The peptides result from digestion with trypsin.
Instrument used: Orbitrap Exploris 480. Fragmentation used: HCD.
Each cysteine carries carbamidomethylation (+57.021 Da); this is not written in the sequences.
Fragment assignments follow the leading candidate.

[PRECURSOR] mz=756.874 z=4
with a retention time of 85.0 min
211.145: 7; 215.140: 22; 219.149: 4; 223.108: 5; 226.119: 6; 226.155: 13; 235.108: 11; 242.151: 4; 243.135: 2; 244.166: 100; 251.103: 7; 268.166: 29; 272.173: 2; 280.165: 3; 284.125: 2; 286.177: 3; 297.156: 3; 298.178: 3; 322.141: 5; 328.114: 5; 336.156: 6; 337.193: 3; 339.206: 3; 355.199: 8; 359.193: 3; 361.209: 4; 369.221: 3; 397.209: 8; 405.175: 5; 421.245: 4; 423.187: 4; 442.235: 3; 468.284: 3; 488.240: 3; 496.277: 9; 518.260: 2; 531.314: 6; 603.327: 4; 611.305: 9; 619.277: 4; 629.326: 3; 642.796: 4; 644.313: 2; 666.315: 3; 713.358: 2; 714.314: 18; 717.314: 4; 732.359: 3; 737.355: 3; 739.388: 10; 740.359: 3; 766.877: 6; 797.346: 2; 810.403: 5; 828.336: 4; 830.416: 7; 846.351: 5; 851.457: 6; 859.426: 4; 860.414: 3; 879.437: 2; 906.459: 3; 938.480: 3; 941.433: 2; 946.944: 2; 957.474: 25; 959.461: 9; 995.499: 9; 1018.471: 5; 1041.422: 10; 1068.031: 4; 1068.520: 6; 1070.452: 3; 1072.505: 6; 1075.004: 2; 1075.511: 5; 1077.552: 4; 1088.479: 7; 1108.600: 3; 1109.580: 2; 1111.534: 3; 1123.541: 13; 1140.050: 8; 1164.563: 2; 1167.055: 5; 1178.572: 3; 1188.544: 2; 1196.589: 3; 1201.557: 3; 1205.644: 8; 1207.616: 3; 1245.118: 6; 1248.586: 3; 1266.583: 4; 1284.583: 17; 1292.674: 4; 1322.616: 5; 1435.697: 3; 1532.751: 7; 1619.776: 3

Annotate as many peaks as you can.
y2 +PK = 244.166, y3 +D = 359.193, y4 +E = 488.240, y5 +M = 619.277, y6 +L = 732.359, y7 +Q = 860.414, y8 +P = 957.474, y9 +D = 1072.505, y11 +PD = 1284.583, y11^2 = 642.796, y18^2 = 1068.031, y19^2 +S = 1111.534, y20^2 +G = 1140.050, y21^2 +L = 1196.589, y22^2 +P = 1245.118, y22^3 = 830.416, y23^3 +S = 859.426, b2 +IT = 215.140, b3 +A = 286.177, y2-H2O = 226.155, y11-H2O = 1266.583, b3-H2O = 268.166, b5-H2O = 518.260, internal PL = 211.145, internal YS-CO = 223.108, internal PQ = 226.119, internal AY = 235.108, internal QL = 242.151, internal YS = 251.103, internal SPL-H2O = 280.165, internal SPL = 298.178, internal AYS = 322.141, internal PDD = 328.114, internal TAY = 336.156, internal PQL = 339.206, internal SPLG = 355.199, internal TAYS = 423.187, internal PDDPQL = 666.315, internal PQLMED = 714.314

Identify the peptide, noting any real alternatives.
ITAYSPLGSPDRPWAKPDDPQLMEDPK
Match probability: 0.99

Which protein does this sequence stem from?
NADP-dependent oxidoreductase domain-containing protein (A0A8R1WGC2), residues 208 to 234; it is shared, with other genes numbering 1.